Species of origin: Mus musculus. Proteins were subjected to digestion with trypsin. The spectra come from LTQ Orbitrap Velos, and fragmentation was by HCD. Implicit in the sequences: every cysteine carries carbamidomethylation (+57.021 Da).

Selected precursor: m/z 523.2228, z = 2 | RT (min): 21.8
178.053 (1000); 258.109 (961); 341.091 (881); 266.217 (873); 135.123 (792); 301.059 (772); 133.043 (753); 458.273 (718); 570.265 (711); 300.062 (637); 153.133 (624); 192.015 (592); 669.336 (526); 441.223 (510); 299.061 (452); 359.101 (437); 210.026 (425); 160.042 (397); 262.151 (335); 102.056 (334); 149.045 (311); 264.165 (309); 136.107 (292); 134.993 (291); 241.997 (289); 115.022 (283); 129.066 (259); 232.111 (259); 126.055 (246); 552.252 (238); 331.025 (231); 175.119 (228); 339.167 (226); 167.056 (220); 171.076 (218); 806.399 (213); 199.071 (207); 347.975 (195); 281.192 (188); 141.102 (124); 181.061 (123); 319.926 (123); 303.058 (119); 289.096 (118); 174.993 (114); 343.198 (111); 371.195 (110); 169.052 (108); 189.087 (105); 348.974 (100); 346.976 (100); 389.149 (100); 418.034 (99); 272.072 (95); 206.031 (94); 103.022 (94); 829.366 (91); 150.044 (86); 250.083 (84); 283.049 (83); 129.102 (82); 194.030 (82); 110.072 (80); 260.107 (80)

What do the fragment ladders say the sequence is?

The neutral mass calculated from the precursor m/z 523.2228 and charge 2+ is 1044.431 Da.

y ions read from the C-terminal end; the starting point is water plus a proton (19.018):
y1 153.133: +134.115 = K(+6.02)
y2 281.192: +128.059 = Q
y3 441.223: +160.031 = C(+57.02)
y4 570.265: +129.042 = E
y5 669.336: +99.071 = V
y6 829.366: +160.030 = C(+57.02)
Delta mass, final y ion to intact peptide (MH+): 216.07 = a gap, perhaps D + T, or E + S

Result: <gap 216.07>CVECQK(+6.02), incomplete where a mass is shown.

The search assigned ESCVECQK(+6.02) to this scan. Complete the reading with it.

Gap 216.07 -> ES (216.075)
Its calculated mass is 1044.431 Da, and the precursor gives 1044.431.

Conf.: near certain
Ion assignments:
y1 +K(+6.02) 153.133
y2 +Q 281.192
y3 +C 441.223
y4 +E 570.265
y5 +V 669.336
y6 +C 829.366
y1-18 135.123
y1-17 136.107
y2-17 264.165
y4-18 552.252
b2-18 199.071
b3-18 359.101
a1 102.056
a2 189.087
internal-CVE 389.149
imm. C(cam) 133.043